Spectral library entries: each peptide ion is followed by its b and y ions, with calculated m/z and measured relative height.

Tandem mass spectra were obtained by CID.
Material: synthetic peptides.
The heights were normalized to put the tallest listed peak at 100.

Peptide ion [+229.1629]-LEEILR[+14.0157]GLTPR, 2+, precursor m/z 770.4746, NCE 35
272.172(7.0) y2, 343.254(29.0) b1,
357.224(1.0) y6²⁺, 373.219(3.0) y3,
470.309(9.0) y8²⁺, 472.297(27.0) b2,
486.303(6.0) y4, 499.316(9.0) b6²⁺,
527.827(5.0) b7²⁺, 534.830(24.0) y9²⁺,
543.325(25.0) y5, 584.369(9.0) b8²⁺,
599.351(7.0) y10²⁺, 601.339(29.0) b3,
634.892(100.0) b9²⁺, 683.419(27.0) b10²⁺,
713.442(16.0) y6, 714.424(25.0) b4,
826.526(6.0) y7, 827.508(16.0) b5,
939.610(13.0) y8, 997.624(13.0) b6,
1054.646(4.0) b7, 1068.652(14.0) y9,
1167.730(7.0) b8, 1197.695(6.0) y10,
1268.778(13.0) b9, 1365.830(8.0) b10

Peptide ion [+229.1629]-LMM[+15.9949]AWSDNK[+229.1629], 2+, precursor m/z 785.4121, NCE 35
343.254(19.0) b1, 376.276(16.0) y1,
490.319(68.0) y2, 605.346(5.0) y3,
621.330(68.0) b3, 692.378(3.0) y4,
878.457(3.0) y5, 949.494(19.0) y6,
965.479(7.0) b6, 1080.506(100.0) b7,
1194.548(5.0) b8, 1227.570(14.0) y8

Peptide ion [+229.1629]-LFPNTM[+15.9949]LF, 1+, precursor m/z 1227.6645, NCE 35
343.254(3.0) b1, 490.323(57.0) b2,
527.253(2.0) y4, 587.375(2.0) b3,
701.418(15.0) b4, 738.349(45.0) y6,
802.466(28.0) b5, 885.417(75.0) y7,
949.501(46.0) b6, 1062.586(100.0) b7

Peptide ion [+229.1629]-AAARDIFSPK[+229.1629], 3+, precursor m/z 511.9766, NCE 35
237.168(19.0) y2²⁺, 280.684(4.8) y3²⁺,
300.195(16.7) b4²⁺, 301.207(7.1) b1,
357.708(97.6) b5²⁺, 372.244(7.1) b2,
376.276(33.3) y1, 414.250(11.9) b6²⁺,
443.282(14.3) b3, 473.328(100.0) y2,
487.785(21.4) b7²⁺, 531.301(21.4) b8²⁺,
560.361(40.5) y3, 579.827(7.1) b9²⁺,
581.843(9.5) y8²⁺, 617.361(26.2) y9²⁺,
707.429(26.2) y4, 714.410(7.1) b5,
820.513(23.8) y5, 827.494(2.4) b6,
935.540(7.1) y6, 974.562(4.8) b7,
1061.594(7.1) b8

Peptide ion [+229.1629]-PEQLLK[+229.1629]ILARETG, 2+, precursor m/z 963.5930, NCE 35
456.266(30.3) b2, 462.231(10.7) y4,
533.268(26.8) y5, 558.851(1.8) y8²⁺,
584.324(50.0) b3, 615.393(5.4) y9²⁺,
640.921(30.3) b7²⁺, 646.352(30.3) y6,
671.935(7.1) y10²⁺, 697.408(53.6) b4,
732.981(32.2) b9²⁺, 735.964(32.2) y11²⁺,
759.436(58.9) y7, 800.485(10.7) y12²⁺,
810.492(67.9) b5, 875.553(100.0) b11²⁺,
926.077(76.8) b12²⁺, 1116.694(30.3) y8,
1167.750(33.9) b6, 1229.778(26.8) y9,
1280.834(26.8) b7, 1342.862(21.4) y10,
1393.918(19.6) b8, 1464.955(14.3) b9,
1470.921(25.0) y11, 1599.963(7.1) y12,
1750.099(3.6) b11

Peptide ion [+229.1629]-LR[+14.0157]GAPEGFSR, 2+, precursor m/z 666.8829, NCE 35
262.151(2.0) y2, 343.254(12.0) b1,
369.745(2.0) b5²⁺, 409.219(2.0) y3,
434.266(13.0) b6²⁺, 462.777(5.0) b7²⁺,
466.241(100.0) y4, 495.759(2.0) y9²⁺,
513.371(10.0) b2, 536.311(10.0) b8²⁺,
570.393(8.0) b3, 579.827(19.0) b9²⁺,
595.283(2.0) y5, 641.430(14.0) b4,
692.336(9.0) y6, 738.482(3.0) b5,
763.373(6.0) y7, 820.395(33.0) y8,
867.525(84.0) b6, 924.546(6.0) b7,
990.512(2.0) y9, 1071.615(8.0) b8,
1158.647(19.0) b9

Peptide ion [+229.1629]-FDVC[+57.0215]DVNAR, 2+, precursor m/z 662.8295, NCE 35
230.137(8.0) y4²⁺, 246.156(1.0) y2,
360.199(2.0) y3, 377.239(7.0) b1,
459.267(80.0) y4, 492.266(53.0) b2,
574.294(3.0) y5, 591.334(12.0) b3,
734.325(8.0) y6, 751.365(7.0) b4,
833.393(46.0) y7, 866.392(100.0) b5,
948.420(16.0) y8, 965.460(11.0) b6,
1079.503(9.0) b7, 1150.540(7.0) b8

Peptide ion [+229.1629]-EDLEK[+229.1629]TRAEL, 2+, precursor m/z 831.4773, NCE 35
359.213(12.0) b1, 474.240(75.0) b2,
488.283(4.0) y4, 537.316(2.0) b5²⁺,
538.319(16.0) y7²⁺, 587.324(16.0) b3,
589.330(9.0) y5, 594.861(52.0) y8²⁺,
652.375(30.0) y9²⁺, 665.890(28.0) b7²⁺,
701.409(24.0) b8²⁺, 716.366(36.0) b4,
765.930(100.0) b9²⁺, 946.588(36.0) y6,
1073.624(7.0) b5, 1075.631(16.0) y7,
1174.672(3.0) b6, 1188.715(57.0) y8,
1303.742(15.0) y9

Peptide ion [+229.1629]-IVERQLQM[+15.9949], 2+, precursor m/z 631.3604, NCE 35
343.254(12.5) b1, 484.808(12.5) b6²⁺,
535.254(37.5) y4, 548.837(100.0) b7²⁺,
571.365(25.0) b3, 919.467(25.0) y7

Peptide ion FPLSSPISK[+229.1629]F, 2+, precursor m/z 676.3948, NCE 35
245.128(5.0) b2, 358.213(11.0) b3,
410.760(3.0) y5²⁺, 445.245(10.0) b4,
454.276(3.0) y6²⁺, 497.792(1.0) y7²⁺,
523.344(7.0) y2, 532.277(14.0) b5,
554.334(3.0) y8²⁺, 593.855(62.0) b9²⁺,
602.861(28.0) y9²⁺, 610.376(15.0) y3,
723.460(5.0) y4, 742.413(5.0) b7,
820.513(100.0) y5, 829.445(2.0) b8,
907.545(31.0) y6, 994.577(34.0) y7,
1107.661(10.0) y8